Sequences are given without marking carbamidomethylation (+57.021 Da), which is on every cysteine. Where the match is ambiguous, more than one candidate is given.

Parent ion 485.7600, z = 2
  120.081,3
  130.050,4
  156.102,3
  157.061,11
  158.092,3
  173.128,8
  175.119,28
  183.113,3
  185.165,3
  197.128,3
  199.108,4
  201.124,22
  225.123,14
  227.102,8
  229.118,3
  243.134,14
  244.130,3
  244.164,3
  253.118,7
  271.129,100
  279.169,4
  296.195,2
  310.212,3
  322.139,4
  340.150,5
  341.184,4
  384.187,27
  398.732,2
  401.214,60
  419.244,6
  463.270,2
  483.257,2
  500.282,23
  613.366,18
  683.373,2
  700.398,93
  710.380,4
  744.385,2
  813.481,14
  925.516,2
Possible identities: {"[Acetyl]-DLSLVPER": "probable, 90%"}
Explained intensity: 86%
Protein match: Tubulin-specific chaperone C (TBCC, Q15814)
Taxon: Homo sapiens
Order not fixed by the main ion series: P6-E7
Fragment ions:
130.050,a1
158.092,y1-NH3
173.128,LS-CO internal
175.119,y1
183.113,LS-H2O internal
197.128,VP internal
199.108,PE-CO internal
201.124,LS internal
227.102,PE internal
243.134,a2
253.118,b2-H2O
271.129,b2
310.212,LVP internal
340.150,b3-H2O
384.187,y3-NH3
398.732,y7-NH3^2
401.214,y3
483.257,y4-NH3
500.282,y4
613.366,y5
683.373,y6-NH3
700.398,y6
813.481,y7

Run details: The sample originates from Homo sapiens. The peptides come from proteins digested with trypsin. Ions fragmented via HCD.